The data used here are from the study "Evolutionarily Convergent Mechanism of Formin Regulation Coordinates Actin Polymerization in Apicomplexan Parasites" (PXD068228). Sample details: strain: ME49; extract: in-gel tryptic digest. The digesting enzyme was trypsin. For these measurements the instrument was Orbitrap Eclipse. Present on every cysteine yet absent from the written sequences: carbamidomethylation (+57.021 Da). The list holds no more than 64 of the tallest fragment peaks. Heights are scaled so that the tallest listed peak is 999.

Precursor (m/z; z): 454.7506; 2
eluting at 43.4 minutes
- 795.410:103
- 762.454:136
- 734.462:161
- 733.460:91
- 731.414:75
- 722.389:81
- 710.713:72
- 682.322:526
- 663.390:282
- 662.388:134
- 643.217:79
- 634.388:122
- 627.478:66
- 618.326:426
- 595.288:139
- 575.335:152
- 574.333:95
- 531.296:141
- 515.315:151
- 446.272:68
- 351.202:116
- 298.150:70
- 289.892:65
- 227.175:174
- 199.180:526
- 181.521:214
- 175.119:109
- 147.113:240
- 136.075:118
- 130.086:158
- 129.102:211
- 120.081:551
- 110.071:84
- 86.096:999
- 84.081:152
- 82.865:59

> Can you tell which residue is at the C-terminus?
K, lysine.

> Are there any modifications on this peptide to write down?
Affirmative: oxidation on M5.

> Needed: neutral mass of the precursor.
907.487 Da [(m/z − 1.00728) × 2].

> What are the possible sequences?
1) LLSPM[Oxidation]GFK (firm, 99%)

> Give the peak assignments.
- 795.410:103 y7
- 762.454:136 n/a
- 734.462:161 n/a
- 733.460:91 n/a
- 731.414:75 n/a
- 722.389:81 n/a
- 710.713:72 n/a
- 682.322:526 y6
- 663.390:282 n/a
- 662.388:134 n/a
- 643.217:79 n/a
- 634.388:122 n/a
- 627.478:66 n/a
- 618.326:426 y6-CH4SO
- 595.288:139 y5
- 575.335:152 n/a
- 574.333:95 n/a
- 531.296:141 y5-CH4SO
- 515.315:151 n/a
- 446.272:68 n/a
- 351.202:116 y3
- 298.150:70 y5++
- 289.892:65 n/a
- 227.175:174 b2
- 199.180:526 a2
- 181.521:214 n/a
- 175.119:109 n/a
- 147.113:240 y1
- 136.075:118 n/a
- 130.086:158 y1-NH3
- 129.102:211 y1-H2O
- 120.081:551 Imm-F
- 110.071:84 n/a
- 86.096:999 Imm-L/I
- 84.081:152 Imm-K-NH3
- 82.865:59 n/a